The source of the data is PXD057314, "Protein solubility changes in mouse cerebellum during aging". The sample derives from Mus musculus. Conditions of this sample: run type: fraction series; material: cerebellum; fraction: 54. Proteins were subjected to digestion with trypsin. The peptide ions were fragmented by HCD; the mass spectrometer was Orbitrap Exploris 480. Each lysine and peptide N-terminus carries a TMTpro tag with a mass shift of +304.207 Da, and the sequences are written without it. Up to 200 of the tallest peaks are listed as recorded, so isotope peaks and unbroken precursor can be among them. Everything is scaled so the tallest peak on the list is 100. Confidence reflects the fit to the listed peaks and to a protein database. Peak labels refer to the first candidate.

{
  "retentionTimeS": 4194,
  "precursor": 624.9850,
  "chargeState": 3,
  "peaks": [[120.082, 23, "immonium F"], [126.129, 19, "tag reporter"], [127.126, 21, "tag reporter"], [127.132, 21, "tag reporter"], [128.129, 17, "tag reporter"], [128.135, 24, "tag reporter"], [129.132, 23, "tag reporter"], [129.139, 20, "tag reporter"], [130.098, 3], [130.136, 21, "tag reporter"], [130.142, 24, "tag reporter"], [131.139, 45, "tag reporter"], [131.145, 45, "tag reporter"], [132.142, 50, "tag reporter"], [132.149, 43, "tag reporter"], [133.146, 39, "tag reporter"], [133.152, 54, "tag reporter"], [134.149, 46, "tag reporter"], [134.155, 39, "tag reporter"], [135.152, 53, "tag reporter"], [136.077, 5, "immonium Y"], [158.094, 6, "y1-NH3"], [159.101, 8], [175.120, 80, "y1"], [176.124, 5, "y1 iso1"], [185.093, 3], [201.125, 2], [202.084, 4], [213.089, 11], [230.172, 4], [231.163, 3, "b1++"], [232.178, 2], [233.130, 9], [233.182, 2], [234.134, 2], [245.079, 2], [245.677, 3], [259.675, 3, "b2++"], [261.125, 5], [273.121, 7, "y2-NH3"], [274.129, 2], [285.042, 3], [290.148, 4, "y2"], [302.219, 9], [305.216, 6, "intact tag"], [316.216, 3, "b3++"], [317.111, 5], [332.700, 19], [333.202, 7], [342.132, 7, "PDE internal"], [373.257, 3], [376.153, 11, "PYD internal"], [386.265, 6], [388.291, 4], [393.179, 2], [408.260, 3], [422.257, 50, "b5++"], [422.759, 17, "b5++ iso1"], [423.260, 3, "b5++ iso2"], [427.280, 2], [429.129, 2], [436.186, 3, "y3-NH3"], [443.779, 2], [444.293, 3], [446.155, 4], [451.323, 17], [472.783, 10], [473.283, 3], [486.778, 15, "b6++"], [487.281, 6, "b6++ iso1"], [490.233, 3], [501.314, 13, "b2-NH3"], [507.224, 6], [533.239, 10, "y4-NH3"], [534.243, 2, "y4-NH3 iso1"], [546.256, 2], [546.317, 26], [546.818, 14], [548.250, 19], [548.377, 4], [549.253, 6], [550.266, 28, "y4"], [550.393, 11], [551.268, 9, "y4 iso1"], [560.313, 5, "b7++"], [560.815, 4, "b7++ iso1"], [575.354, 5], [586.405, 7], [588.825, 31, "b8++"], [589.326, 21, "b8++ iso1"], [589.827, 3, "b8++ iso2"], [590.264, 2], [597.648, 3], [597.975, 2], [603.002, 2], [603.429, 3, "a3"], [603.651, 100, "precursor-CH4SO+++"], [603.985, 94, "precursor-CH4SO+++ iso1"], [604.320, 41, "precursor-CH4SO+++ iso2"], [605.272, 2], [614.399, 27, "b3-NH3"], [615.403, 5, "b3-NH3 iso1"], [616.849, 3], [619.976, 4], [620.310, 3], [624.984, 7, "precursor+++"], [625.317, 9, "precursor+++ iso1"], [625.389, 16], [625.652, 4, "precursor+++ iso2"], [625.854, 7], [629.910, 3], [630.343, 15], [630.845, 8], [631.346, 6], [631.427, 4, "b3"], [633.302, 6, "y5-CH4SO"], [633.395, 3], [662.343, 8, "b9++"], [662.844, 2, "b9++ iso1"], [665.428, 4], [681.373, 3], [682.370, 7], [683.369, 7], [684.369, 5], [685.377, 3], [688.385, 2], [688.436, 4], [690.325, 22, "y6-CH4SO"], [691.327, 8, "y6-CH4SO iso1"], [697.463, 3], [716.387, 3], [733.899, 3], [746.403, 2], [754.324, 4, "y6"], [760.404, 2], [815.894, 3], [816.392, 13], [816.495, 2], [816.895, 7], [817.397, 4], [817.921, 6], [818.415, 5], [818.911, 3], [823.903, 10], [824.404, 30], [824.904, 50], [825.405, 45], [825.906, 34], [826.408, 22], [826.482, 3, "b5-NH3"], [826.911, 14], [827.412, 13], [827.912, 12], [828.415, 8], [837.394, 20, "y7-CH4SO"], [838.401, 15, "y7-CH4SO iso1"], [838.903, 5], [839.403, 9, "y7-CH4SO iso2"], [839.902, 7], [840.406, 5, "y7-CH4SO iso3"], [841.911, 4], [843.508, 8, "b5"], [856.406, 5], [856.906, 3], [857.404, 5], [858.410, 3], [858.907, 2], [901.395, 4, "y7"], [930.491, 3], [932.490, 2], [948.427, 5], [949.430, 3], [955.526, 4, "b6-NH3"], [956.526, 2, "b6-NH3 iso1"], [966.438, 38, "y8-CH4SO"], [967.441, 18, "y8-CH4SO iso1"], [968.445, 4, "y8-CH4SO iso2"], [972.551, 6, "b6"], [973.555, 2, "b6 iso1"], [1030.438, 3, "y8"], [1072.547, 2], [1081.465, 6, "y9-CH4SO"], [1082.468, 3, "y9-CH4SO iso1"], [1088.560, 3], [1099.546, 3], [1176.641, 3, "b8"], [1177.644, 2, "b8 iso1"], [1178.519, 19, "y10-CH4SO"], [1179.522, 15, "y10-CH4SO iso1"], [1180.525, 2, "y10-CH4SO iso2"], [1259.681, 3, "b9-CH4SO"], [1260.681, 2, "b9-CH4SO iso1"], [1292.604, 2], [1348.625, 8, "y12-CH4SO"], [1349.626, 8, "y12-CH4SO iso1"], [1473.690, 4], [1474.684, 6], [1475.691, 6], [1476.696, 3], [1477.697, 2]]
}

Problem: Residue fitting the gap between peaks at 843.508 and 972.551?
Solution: The spacing comes out at 129.043. That corresponds to glutamate (E), residue mass 129.043.

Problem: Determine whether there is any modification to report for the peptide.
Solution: Yes. Reportable: oxidation on M9.

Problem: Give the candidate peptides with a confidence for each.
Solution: RGLPDEFGM(+15.99)PYDR
Probability: 99%